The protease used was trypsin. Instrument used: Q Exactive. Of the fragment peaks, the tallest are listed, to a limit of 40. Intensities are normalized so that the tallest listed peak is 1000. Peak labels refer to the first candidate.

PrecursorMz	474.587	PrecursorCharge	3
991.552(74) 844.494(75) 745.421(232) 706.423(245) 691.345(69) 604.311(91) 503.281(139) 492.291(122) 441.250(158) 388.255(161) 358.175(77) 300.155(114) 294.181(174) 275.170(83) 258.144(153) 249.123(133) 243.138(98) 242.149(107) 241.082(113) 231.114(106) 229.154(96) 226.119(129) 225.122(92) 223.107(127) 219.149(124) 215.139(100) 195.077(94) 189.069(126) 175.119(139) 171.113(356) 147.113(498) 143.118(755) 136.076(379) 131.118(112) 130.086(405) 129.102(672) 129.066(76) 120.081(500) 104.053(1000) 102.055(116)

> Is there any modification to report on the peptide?
The answer is no.

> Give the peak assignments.
* 147.113 = y(1)
* 275.170 = y(2)
* 388.255 = y(3)
* 503.281 = y(4)
* 745.421 = y(6)
* 844.494 = y(7)
* 991.552 = y(8)
* 189.069 = b(2)
* 129.102 = y(1)-18
* 130.086 = y(1)-17
* 258.144 = y(2)-17
* 243.138 = y(4)-18(2+)
* 143.118 = int. GI-28
* 171.113 = int. GI
* 242.149 = int. LQ
* 300.155 = int. GIE
* 358.175 = int. NKD
* 102.055 = E immonium
* 104.053 = M immonium
* 120.081 = F immonium

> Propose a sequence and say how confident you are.
MGIEFVNKDLQK [99%]